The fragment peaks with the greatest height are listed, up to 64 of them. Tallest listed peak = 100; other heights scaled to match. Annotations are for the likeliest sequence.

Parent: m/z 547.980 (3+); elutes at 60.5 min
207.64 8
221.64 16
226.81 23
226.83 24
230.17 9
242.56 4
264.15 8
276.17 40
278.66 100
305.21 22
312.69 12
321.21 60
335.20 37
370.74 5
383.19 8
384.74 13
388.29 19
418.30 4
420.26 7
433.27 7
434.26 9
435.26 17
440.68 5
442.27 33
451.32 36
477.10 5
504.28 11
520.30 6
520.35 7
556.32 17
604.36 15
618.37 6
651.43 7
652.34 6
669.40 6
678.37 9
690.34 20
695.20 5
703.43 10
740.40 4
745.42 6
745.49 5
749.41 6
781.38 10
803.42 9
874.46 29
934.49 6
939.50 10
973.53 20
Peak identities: 276.17 [y2 +TR] | 504.28 [y4 +ID] | 690.34 [y6 +AD] | 803.42 [y7 +I] | 874.46 [y8 +A] | 973.53 [y9 +V] | 442.27 [b1 +[TMTpro]-H] | 221.64 [b1^2+] | 556.32 [b2 +N] | 278.66 [b2^2+] | 669.40 [b3 +I] | 335.20 [b3^2+] | 384.74 [b4^2+ +V] | 420.26 [b5^2+ +A] | 305.21 [whole tag]
Possible identities:
1. [TMTpro]-HNIVAIADIDTR [0.99]
Formula: C65[13C]7H121N19[15N]2O22
Cleavages seen: 8 of 11
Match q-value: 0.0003
Observed mass: 1640.918 Da
Order taken from the database: A7-D8, I9-D10, T11-R12

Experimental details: Digest: trypsin. The instrument in this experiment was Orbitrap Fusion Lumos.